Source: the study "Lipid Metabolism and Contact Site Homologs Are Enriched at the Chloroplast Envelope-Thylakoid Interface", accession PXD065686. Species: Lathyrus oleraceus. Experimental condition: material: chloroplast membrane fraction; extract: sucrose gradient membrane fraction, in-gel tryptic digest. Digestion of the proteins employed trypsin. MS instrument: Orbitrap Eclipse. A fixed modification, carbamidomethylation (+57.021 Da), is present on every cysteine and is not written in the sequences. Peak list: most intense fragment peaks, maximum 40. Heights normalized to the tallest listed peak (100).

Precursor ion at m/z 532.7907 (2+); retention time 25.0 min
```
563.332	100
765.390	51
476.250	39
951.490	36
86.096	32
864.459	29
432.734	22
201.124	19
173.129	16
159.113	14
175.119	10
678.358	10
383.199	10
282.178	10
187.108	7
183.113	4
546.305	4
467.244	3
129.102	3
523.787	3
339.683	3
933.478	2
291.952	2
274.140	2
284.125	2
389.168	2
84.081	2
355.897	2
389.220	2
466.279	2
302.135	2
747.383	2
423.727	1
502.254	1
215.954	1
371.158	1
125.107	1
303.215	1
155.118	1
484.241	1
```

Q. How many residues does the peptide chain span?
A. Residues: 9.

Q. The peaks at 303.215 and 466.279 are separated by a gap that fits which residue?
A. A difference of 163.064 is observed; it matches tyrosine (Y), residue mass 163.063.

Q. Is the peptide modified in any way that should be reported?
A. No, nothing to report.

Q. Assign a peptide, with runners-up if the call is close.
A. ISVSDPYKR, 99%

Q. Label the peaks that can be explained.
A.
175.119 y1
303.215 y2
466.279 y3
563.332 y4
678.358 y5
339.683 y5^2
765.390 y6
383.199 y6^2
864.459 y7
432.734 y7^2
951.490 y8
476.250 y8^2
201.124 b2
502.254 b5
546.305 y4-17
747.383 y6-18
423.727 y7-18^2
933.478 y8-18
467.244 y8-18^2
183.113 b2-18
282.178 b3-18
484.241 b5-18
173.129 a2
523.787 precursor-18^2
159.113 int SV-28
187.108 int SV
274.140 int SVS
284.125 int VSD-18
302.135 int VSD
389.168 int SVSD
389.220 int PYK
84.081 immonium K-17
86.096 immonium L/I